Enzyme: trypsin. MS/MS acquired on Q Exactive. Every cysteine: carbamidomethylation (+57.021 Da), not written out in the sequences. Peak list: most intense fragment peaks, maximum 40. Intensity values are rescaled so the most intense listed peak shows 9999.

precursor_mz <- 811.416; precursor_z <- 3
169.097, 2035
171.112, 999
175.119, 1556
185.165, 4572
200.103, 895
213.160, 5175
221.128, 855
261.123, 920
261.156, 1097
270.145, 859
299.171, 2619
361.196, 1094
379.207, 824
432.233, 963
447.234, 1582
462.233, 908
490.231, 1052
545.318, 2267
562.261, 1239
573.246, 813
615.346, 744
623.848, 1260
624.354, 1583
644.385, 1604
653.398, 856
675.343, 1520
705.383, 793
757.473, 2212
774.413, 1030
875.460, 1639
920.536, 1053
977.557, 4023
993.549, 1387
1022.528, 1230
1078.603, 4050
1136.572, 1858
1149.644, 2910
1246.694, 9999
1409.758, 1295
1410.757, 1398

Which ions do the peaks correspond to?
299.171: b_3, 1136.572: y_9, 875.460: y_7, 447.234: y_3, 675.343: y_5, 562.261: y_4, 1022.528: y_8, 261.156: y_2, 774.413: y_6, 171.112: b_2, 462.233: int NFTV, 200.103: int AAG, 653.398: b_7

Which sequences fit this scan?
* VAQLGLAAGCNQLNFTVLDWNK (confidence 0.99)
Probable second peptide in the scan: VLYPATGYLVLAWR [z=2] - 175.119: y_1, 213.160: b_2, 361.196: y_2, 432.233: y_3, 545.318: y_4, 644.385: y_5, 757.473: y_6, 920.536: y_7, 977.557: y_8, 1078.603: y_9, 1149.644: y_10, 1246.694: y_11, 1409.758: y_12